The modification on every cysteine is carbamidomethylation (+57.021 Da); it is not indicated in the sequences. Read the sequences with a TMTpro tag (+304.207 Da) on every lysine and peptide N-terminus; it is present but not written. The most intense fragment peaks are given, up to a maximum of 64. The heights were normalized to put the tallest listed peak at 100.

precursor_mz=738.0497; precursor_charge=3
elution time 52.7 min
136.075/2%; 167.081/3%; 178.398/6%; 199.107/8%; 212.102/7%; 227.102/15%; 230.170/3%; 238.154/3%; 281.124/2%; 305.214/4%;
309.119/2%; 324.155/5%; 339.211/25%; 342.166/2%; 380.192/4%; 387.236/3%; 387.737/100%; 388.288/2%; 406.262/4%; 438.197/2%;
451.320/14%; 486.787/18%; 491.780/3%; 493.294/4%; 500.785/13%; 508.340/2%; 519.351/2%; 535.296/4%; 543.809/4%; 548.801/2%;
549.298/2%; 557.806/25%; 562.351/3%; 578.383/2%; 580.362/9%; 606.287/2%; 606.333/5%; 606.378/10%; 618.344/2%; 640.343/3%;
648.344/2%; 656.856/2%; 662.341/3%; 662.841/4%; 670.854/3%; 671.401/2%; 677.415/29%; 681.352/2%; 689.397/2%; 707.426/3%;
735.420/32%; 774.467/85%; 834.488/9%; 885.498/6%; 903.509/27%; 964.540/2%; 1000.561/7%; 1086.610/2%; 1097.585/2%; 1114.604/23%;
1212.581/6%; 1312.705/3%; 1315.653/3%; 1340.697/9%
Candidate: TSLEVS[Phospho]PNPEPPEK (prob. 0.99)
Modifications: phosphorylation on S6 | Formula: C82[13C]14H157N18[15N]4O34P | Monoisotopic mass: 2211.1321 Da | Bonds covered: 13 of 13 | Taxon: Homo sapiens | Order not fixed by the main ion series: none
Assignments: 387.737 = y4++, 774.467 = y4, 735.420 = b4, 677.415 = y3, 903.509 = y5, 339.211 = y3++, 557.806 = y7++, 1114.604 = y7, 227.102 = int. PE, 451.320 = y1, 500.785 = y6++, 606.378 = b3, 580.362 = y2, 834.488 = b5, 1340.697 = b10-H3PO4, 199.107 = int. PE-CO, 1000.561 = y6, 212.102 = int. PN, 1212.581 = b8, 885.498 = y5-H2O, 324.155 = int. PEP, 606.333 = y8++, 305.214 = whole tag, 406.262 = b1, 493.294 = b2, 491.780 = y6-H2O++, 707.426 = a4, 562.351 = y2-H2O, 1097.585 = y7-NH3, 549.298 = y7-NH3++, 438.197 = int. PNPE, 548.801 = y7-H2O++, 578.383 = a3

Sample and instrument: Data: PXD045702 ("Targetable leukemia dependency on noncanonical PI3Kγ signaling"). The material is from Homo sapiens. Urea lysis, reduction/alkylation, LysC/trypsin digestion, TMTpro-18plex labelling, Fe-NTA phosphopeptide enrichment (mini-phos), StageTip desalting; nanoLC on Accucore C18 column, Orbitrap Fusion Lumos with FAIMSpro, high-resolution MS2. Experimental condition: extract: phosphopeptide enrichment (Fe-NTA). Digest: trypsin. Fragmentation was carried out by HCD, with Orbitrap Fusion Lumos as the instrument.